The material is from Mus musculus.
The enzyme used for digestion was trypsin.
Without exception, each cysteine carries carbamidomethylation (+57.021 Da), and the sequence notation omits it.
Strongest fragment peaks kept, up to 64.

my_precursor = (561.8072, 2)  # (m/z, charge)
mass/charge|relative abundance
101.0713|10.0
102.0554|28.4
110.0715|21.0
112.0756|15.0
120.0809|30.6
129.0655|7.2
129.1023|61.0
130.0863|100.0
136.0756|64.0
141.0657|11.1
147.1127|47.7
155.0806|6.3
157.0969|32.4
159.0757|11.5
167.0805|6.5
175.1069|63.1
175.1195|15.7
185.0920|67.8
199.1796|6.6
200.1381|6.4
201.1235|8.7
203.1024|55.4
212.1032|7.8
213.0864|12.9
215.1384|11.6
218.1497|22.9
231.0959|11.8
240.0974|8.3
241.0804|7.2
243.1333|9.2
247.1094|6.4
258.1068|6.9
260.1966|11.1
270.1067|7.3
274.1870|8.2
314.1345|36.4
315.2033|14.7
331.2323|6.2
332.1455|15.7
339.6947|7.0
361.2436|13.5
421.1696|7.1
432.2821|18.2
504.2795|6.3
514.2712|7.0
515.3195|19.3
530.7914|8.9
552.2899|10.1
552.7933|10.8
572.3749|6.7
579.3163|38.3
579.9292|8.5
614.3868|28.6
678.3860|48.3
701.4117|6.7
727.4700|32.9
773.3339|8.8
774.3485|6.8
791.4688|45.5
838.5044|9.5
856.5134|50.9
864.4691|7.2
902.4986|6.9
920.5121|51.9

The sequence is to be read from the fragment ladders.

Precursor m/z = 561.8072, charge = 2+, neutral mass = 1121.600 Da.

From a start of water plus a proton (19.018), the y ions read from the C-terminal end:
y1 147.1127: +128.0949 = K
y2 260.1966: +113.0839 = L/I
y3 361.2436: +101.0470 = T
y4 432.2821: +71.0385 = A
y5 579.3163: +147.0342 = M(+15.99)
y6 678.3860: +99.0697 = V
y7 791.4688: +113.0828 = L/I
y8 920.5121: +129.0433 = E
MH+ exceeds the last y ion by 202.10, corresponding to a gap, perhaps A + M, or T + T

The b ladder begins at 1.007 (a proton) and is read from the N-terminus:
b2 203.1024: +202.0951 = a gap, perhaps A + M, or T + T
b3 332.1455: +129.0431 = E

Putting the steps together: [202.0951]ELVM[Oxidation]ATLK. This is not a full sequence. Each L may be isoleucine.

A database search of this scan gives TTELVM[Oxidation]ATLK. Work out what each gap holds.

The gap of 202.0951 is TT, calculated 202.095.
Peptide mass: 1121.600 Da (calculated).

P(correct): 0.99
Peak annotations: 102.0554 Imm-E, 129.1023 y1-H2O, 130.0863 y1-NH3, 147.1127 y1, 175.1069 a2, 185.0920 b2-H2O, 203.1024 b2, 213.0864 int. TE-H2O, 215.1384 int. TL, 231.0959 int. TE, 243.1333 int. EL, 247.1094 int. VM[Oxidation], 260.1966 y2, 314.1345 b3-H2O, 332.1455 b3, 339.6947 y6^2, 361.2436 y3, 432.2821 y4, 515.3195 y5-CH4SO, 579.3163 y5, 614.3868 y6-CH4SO, 678.3860 y6, 727.4700 y7-CH4SO, 791.4688 y7, 856.5134 y8-CH4SO, 902.4986 y8-H2O, 920.5121 y8